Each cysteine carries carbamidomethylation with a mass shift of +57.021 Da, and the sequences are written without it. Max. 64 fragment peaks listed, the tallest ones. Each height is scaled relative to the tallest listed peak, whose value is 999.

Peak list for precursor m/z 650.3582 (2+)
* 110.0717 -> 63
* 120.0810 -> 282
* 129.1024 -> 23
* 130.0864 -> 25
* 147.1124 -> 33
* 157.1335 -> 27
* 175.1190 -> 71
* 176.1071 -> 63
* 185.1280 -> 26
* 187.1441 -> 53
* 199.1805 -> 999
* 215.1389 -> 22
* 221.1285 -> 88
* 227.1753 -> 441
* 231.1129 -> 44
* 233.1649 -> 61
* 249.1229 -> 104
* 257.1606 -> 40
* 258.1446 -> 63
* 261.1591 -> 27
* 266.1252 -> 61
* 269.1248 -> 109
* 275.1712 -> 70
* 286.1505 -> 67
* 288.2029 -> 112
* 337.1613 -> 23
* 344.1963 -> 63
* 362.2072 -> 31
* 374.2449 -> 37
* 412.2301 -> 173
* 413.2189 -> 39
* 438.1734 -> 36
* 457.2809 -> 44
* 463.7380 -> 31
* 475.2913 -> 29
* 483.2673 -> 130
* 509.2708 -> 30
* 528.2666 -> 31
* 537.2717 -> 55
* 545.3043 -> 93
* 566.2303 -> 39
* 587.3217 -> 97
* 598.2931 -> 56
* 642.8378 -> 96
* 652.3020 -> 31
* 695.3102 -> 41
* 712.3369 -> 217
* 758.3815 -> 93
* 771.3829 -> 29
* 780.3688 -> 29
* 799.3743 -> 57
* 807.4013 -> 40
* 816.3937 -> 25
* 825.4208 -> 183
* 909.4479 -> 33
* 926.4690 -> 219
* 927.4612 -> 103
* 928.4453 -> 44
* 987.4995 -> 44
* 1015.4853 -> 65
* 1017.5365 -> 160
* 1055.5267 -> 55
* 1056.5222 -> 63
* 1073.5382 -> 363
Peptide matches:
1) IIFTINDAHQK (very high)
Chemical formula: C59H94N16O17
Bond coverage: 9 of 10
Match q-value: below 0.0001
Fragment assignments: {"y1": 147.1124, "y2": 275.1712, "y3": 412.2301, "y4": 483.2673, "y5": 598.2931, "y6": 712.3369, "y7": 825.4208, "y7^2+": 413.2189, "y8": 926.4690, "y8^2+": 463.7380, "y9": 1073.5382, "y9^2+": 537.2717, "b2": 227.1753, "b3": 374.2449, "b4": 475.2913, "y1-18": 129.1024, "y1-17": 130.0864, "y2-18": 257.1606, "y2-17": 258.1446, "y6-17": 695.3102, "y8-17": 909.4479, "y9-18": 1055.5267, "y9-18^2+": 528.2666, "b4-18": 457.2809, "a2": 199.1805, "TI-28 internal": 187.1441, "TI internal": 215.1389, "FT-28 internal": 221.1285, "FT-18 internal": 231.1129, "IF-28 internal": 233.1649, "FT internal": 249.1229, "IF internal": 261.1591, "HQ internal": 266.1252, "AHQ internal": 337.1613, "IFT-18 internal": 344.1963, "IFT internal": 362.2072, "NDAH internal": 438.1734, "imm. H": 110.0717, "imm. F": 120.0810, "y9-18 isotope": 1056.5222}

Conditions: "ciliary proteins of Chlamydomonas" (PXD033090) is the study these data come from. This one is from Chlamydomonas reinhardtii. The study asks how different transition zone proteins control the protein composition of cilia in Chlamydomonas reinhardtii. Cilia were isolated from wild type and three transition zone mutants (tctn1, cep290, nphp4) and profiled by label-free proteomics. Cilia isolated by pH shock deciliation and sucrose gradient; RIPA lysis, acetone precipitation, reduction/alkylation, trypsin digestion in SDC; nano-LC C18 (EASY-nLC1200) on Q Exactive HF-X, DDA top 20 HCD; label-free quantification. Proteins were proteolysed with trypsin. Method used for fragmentation: HCD.